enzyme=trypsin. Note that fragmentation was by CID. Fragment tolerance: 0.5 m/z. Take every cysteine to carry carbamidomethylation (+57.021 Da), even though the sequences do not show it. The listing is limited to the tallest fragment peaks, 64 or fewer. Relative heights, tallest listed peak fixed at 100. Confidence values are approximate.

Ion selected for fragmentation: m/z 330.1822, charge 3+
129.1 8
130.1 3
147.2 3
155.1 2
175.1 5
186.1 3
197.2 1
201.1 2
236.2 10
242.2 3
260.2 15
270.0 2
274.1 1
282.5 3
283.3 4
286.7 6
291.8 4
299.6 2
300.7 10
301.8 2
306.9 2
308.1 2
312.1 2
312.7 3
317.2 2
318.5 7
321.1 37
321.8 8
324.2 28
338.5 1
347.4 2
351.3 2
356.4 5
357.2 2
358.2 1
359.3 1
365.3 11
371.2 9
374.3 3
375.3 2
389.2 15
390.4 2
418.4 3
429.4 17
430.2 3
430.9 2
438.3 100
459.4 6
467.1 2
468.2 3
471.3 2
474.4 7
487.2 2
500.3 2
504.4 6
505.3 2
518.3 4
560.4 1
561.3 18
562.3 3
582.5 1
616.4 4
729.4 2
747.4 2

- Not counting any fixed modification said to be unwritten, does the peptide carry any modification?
  No.

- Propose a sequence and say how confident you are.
  - IKNDEELK [confident, 99%]

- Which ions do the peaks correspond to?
  y_1-H2O+ = 129.1 | y_1+ = 147.2 | b_4++ = 236.2 | y_2+ = 260.2 | b_5++ = 300.7 | precursor-H2O+++ = 324.2 | b_6++ or y_6-H2O++ = 365.3 | y_3-H2O+ = 371.2 | y_6++ = 374.3 | y_3+ = 389.2 | y_3+ iso1 = 390.4 | y_7-H2O++ = 429.4 | y_7++ = 438.3 | y_4+ = 518.3 | b_6+ = 729.4